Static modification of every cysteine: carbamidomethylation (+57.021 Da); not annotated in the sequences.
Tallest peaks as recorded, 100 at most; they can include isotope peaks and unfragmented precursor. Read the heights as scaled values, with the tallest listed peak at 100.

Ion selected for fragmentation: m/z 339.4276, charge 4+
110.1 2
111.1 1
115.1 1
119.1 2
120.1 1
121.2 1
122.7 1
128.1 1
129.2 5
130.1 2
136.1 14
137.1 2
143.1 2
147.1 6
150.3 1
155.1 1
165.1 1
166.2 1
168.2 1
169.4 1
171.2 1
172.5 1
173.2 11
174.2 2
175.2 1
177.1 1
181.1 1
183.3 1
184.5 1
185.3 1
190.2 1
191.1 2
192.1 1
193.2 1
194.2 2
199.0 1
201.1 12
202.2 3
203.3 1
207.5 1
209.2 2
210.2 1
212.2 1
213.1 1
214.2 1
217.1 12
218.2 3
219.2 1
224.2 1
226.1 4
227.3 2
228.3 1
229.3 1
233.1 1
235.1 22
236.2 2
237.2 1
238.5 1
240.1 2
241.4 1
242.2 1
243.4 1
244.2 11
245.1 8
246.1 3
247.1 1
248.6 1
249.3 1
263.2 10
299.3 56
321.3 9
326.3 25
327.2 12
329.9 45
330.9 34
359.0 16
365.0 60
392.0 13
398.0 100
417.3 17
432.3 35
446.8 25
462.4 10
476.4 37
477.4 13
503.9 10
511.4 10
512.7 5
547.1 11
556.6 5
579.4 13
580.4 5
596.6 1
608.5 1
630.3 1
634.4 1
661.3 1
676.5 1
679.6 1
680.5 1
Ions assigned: {"129.2": "y1-H2O", "136.1": "Imm-Y", "147.1": "y1", "226.1": "y2-H2O", "235.1": "a2", "244.2": "y2", "263.2": "b2", "365.0": "y10^3", "398.0": "y11^3", "432.3": "y4", "462.4": "b8^2", "503.9": "b9-H2O^2", "511.4": "y9^2", "512.7": "b9^2", "556.6": "b10^2", "579.4": "y5", "580.4": "y5+i"}
Possible sequences: {"YVAAHHPFTSPK": 0.99}
Mass error: -1.2 ppm
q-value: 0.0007
Measured neutral mass: 1353.681 Da
Stretches of unproven order: A4-P7

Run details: The sample was obtained from Staphylococcus aureus subsp. aureus str. Newman. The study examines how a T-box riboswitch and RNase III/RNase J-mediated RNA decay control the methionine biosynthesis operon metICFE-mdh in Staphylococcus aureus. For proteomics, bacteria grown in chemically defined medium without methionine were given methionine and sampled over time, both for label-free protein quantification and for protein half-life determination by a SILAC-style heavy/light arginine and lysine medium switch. Experimental condition: strain: Newman; material: cells; medium: chemically defined medium without methionine; treatment: methionine addition after methionine deprivation; dose: 10 mM methionine. Proteolysis was carried out with trypsin. Fragments were measured at unit resolution, so match them within 0.5 m/z.